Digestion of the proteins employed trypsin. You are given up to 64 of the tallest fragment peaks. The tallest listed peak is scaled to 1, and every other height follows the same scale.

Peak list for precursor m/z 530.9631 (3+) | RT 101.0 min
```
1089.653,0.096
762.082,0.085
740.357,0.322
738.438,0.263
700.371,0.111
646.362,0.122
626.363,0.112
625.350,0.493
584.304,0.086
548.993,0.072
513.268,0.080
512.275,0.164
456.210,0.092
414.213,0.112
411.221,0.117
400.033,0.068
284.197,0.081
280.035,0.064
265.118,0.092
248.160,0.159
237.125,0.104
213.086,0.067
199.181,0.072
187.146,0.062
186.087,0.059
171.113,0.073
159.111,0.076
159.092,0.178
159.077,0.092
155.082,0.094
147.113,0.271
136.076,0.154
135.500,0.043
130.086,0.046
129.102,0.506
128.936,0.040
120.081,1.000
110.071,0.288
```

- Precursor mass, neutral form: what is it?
  1589.867 Da, i.e. (m/z − 1.00728) × 3.

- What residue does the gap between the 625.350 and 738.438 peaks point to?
  Subtraction gives 113.088, which matches the residue mass of leucine or isoleucine (L/I) (113.084).

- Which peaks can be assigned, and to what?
  y1+ +K at 147.11, y2+ +T at 248.16, y3+ +Y at 411.22, y4+ +T at 512.28, y5+ +L at 625.35, y6+ +I at 738.44, b7+ at 740.36, y1-H2O+ at 129.10, y1-NH3+ at 130.09, a2+ at 171.11, a3+ at 284.20, imm(Y) at 136.08

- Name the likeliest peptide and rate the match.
  TPIQDNALILTYTK (0.99)

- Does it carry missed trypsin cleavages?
  None were missed.